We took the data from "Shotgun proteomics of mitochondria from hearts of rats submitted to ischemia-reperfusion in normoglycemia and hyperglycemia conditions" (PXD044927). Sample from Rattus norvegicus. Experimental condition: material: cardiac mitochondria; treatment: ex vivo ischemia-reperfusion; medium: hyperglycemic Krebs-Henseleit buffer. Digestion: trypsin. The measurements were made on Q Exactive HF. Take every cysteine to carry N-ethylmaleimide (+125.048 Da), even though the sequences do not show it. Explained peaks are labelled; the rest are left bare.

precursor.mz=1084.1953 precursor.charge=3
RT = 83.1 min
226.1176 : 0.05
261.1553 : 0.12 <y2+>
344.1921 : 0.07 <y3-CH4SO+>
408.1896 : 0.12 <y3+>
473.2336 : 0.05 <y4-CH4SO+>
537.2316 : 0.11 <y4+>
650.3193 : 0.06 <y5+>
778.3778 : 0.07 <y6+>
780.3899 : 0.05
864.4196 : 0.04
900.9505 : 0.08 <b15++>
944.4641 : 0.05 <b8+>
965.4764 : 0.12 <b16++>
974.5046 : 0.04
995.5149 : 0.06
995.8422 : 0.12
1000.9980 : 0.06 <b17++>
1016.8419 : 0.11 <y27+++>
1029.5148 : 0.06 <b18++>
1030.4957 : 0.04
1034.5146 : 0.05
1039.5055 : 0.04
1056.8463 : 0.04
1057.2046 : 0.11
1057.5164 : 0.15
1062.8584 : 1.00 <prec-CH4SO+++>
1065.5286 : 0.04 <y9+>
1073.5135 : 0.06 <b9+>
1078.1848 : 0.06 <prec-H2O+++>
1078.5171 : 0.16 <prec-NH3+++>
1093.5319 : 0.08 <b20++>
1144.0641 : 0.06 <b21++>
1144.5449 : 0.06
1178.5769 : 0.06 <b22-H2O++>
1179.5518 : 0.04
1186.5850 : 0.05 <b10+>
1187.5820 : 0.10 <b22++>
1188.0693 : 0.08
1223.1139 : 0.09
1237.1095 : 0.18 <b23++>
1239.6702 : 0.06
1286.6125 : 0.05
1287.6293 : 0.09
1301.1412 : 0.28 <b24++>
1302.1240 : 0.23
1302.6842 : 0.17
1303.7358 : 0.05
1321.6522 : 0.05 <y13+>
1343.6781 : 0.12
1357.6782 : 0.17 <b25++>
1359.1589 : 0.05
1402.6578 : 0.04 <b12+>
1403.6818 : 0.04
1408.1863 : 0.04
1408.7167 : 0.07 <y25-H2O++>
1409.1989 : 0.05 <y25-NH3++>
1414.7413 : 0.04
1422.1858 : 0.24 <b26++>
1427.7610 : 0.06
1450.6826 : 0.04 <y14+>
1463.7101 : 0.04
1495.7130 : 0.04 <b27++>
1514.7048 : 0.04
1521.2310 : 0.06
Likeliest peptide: SDLTRELEEISERLEEAGGATSVQIEM[Oxidation]NK (0.99)
Elemental formula: C133H224N38O54S
Calculated monoisotopic mass: 3249.5671 Da
Cleavages seen: 17 of 28
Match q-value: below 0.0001
Observed mass: 3249.564 Da